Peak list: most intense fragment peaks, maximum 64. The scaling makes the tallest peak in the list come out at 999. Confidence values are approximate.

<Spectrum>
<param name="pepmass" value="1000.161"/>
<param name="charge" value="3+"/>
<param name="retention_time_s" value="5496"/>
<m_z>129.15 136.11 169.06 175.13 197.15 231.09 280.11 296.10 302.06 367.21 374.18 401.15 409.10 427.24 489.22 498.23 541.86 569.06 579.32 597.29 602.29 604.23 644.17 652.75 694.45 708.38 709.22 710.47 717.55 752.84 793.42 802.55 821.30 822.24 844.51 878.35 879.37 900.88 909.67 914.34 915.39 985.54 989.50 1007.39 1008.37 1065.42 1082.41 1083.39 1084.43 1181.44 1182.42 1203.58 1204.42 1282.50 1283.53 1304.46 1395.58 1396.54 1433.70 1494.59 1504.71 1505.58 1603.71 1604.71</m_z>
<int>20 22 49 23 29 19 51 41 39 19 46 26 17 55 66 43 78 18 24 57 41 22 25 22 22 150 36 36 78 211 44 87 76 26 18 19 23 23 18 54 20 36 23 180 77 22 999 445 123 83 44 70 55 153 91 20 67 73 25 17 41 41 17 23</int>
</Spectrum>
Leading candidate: KTAEDYLGEPVTEAVITVPAYFN[Deamidated]DAQR, 98%
Modified residues: deamidation on N23
Chemical formula: C134H204N32O46
Explained intensity: 78%
Backbone bonds with an ion: 16 of 26
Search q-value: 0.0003
Stretches of unproven order: K1-L7, P10-V11, P19-A20, Y21-F22, A25-Q26
Assignments: 1082.41 y9+, 1083.39 y9+ iso1, 752.84 b14++, 1007.39 b9+, 1282.50 y11+, 708.38 b13-H2O++ or b6+, 1283.53 y11+ iso1, 802.55 b15++, 1181.44 y10+, 717.55 b13++, 541.86 y9++, 1008.37 b9+ iso1, 821.30 b7+, 1396.54 y12+ iso1, 1203.58 b11+, 1395.58 y12+, 489.22 y4+, 1204.42 b11+ iso1, 914.34 y7+, 374.18 y3+, 1182.42 y10+ iso1, 602.29 b11++, 1505.58 b14+ iso1, 1504.71 b14+, 822.24 b7+ iso1, 1433.70 b13+, 175.13 y1+, 1065.42 y9-NH3+, 652.75 b12++, 604.23 y5+, 136.11 immonium Y, 915.39 y7+ iso1, 878.35 b8+, 1603.71 b15+, 1494.59 y13+

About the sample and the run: The digesting enzyme was trypsin. Which instrument and fragmentation? Orbitrap Fusion and HCD. The fragment scans are low resolution (about ±0.5 m/z).